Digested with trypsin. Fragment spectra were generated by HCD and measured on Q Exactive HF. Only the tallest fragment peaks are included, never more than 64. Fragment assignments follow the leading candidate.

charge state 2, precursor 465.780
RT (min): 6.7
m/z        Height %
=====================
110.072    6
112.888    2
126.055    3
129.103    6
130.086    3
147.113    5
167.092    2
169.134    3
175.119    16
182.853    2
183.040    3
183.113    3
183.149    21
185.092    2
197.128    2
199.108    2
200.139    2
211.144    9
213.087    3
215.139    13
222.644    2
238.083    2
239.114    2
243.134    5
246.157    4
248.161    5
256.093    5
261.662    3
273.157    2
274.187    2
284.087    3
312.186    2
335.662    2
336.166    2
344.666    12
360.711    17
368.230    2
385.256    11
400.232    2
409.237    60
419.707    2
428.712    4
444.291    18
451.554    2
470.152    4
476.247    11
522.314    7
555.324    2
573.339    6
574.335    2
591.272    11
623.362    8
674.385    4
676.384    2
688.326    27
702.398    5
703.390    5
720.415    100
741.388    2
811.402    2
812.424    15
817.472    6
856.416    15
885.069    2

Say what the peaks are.
y1 +R 175.119
y3 +PI 385.256
y4 +H 522.314
y4^2 261.662
y5 +T 623.362
y5^2 312.186
y6 +P 720.415
y6^2 360.711
y7 +P 817.472
b2 +LP 211.144
y3-NH3 368.230
y6-H2O 702.398
y6-NH3 703.390
y7-H2O^2 400.232
a2 183.149
internal-PT 199.108
internal-TH 239.114
internal-PTH 336.166
imm. H 110.072

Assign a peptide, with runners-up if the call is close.
LPPTHPIR
Match probability: 0.99

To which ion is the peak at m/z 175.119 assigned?
The m/z 175.119 peak is y1, meaning the last residue (R), charge 1+.